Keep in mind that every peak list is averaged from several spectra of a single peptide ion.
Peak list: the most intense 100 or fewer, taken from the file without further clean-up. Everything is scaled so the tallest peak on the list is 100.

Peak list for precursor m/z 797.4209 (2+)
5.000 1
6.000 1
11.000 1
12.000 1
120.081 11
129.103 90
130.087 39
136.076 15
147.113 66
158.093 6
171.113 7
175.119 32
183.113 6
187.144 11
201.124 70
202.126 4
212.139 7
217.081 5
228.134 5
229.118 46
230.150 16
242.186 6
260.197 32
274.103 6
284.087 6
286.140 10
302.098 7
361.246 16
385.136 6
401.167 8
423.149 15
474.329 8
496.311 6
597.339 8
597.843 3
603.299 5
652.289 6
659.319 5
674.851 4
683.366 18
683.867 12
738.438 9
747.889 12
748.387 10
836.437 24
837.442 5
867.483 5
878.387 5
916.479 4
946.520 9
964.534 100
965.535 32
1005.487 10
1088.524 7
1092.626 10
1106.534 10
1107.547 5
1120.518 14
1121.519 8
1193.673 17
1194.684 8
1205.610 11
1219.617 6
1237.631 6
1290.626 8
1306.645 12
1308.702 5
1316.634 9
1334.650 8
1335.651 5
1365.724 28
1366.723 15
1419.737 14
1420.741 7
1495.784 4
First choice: VEGDTKPELELTLK, carrying a sodium ion in place of a proton (+21.982 Da) at an undetermined site
Assignment confidence: confident, 99%
Annotated peaks:
y(1)-H2O: 129.103
y(1)-NH3: 130.087
y(1): 147.113
a(2): 201.124
a(2) iso1: 202.126
internal-TK-H2O: 212.139
internal-DT: 217.081
b(2): 229.118
internal-TK: 230.150
y(2)-H2O: 242.186
y(2): 260.197
internal-GDT: 274.103
internal-EGD-H2O: 284.087
b(3): 286.140
internal-EGD: 302.098
y(3): 361.246
b(4): 401.167
y(4): 474.329
y(10)++: 597.339
y(10)++ iso1: 597.843
b(12)-NH3++: 659.319
y(12)-NH3++: 674.851
y(12)++: 683.366
y(12)++ iso1: 683.867
y(13)++: 747.889
y(13)++ iso1: 748.387
y(7): 867.483
b(8): 878.387
y(8)-H2O: 946.520
y(8): 964.534
y(8) iso1: 965.535
y(9): 1092.626
b(10): 1120.518
b(10) iso1: 1121.519
y(10): 1193.673
y(10) iso1: 1194.684
a(12): 1306.645
y(11): 1308.702
b(12)-H2O: 1316.634
b(12): 1334.650
b(12) iso1: 1335.651
y(12): 1365.724
y(12) iso1: 1366.723

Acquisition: Sample origin: Escherichia coli. Acquired with HCD fragmentation.